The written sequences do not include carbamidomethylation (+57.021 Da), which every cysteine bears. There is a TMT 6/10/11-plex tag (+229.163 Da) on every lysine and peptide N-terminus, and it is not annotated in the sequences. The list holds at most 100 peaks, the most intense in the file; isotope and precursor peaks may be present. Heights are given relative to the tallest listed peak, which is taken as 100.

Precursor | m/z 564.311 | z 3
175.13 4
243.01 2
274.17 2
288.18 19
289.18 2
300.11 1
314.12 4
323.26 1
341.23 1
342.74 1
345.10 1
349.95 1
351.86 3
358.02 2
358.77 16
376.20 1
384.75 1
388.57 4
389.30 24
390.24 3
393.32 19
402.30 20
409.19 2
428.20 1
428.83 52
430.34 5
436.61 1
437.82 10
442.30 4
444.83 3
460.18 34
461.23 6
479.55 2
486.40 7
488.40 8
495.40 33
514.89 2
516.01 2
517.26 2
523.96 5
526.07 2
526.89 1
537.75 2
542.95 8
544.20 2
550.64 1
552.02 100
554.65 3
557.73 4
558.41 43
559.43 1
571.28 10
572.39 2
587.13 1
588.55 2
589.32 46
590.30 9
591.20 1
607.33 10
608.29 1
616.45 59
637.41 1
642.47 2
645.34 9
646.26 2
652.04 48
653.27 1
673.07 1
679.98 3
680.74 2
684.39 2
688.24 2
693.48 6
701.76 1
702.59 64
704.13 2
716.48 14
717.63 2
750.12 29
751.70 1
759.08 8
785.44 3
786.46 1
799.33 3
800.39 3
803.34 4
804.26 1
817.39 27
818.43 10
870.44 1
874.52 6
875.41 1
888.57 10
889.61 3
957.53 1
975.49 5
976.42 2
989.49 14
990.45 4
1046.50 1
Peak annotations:
175.13 → y1 +R
288.18 → y2 +L
389.30 → y3 +T
460.18 → y4 +A
589.32 → y5 +E
351.86 → y6++ +L
817.39 → y7 +D
888.57 → y8 +A
444.83 → y8++
975.49 → y9 +S
488.40 → y9++
523.96 → y10++ +A
430.34 → b2 +SL
517.26 → b3 +S
645.34 → b4 +Q
716.48 → b5 +A
358.77 → b5++
803.34 → b6 +S
874.52 → b7 +A
437.82 → b7++
989.49 → b8 +D
495.40 → b8++
552.02 → b9++ +L
616.45 → b10++ +E
652.04 → b11++ +A
702.59 → b12++ +T
759.08 → b13++ +L
442.30 → y4-H2O
571.28 → y5-H2O
785.44 → b6-H2O
428.83 → b7-H2O++
607.33 → b10-H2O++
693.48 → b12-H2O++
750.12 → b13-H2O++
402.30 → a2
558.41 → parent-H2O+++
390.24 → y3 isotope
461.23 → y4 isotope
572.39 → y5-H2O isotope
590.30 → y5 isotope
646.26 → b4 isotope
717.63 → b5 isotope
786.46 → b6-H2O isotope
804.26 → b6 isotope
818.43 → y7 isotope
875.41 → b7 isotope
889.61 → y8 isotope
976.42 → y9 isotope
990.45 → b8 isotope
Candidate: SLSQASADLEATLR (confidence 0.99)
Mods: only the fixed ones
Intensity explained: 87%
Cleavages seen: 12 of 13
From protein: E3 ubiquitin/ISG15 ligase TRIM25 (TRIM25, Q14258)
Cleavage: one end was not made by the enzyme

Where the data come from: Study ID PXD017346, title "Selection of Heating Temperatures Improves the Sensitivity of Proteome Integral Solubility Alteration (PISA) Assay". The biological source of the sample is Homo sapiens. Sample conditions: material: cell line lysate. The protease used was trypsin. These are CID spectra acquired on Orbitrap Fusion. Fragment m/z values are accurate only to about 0.5.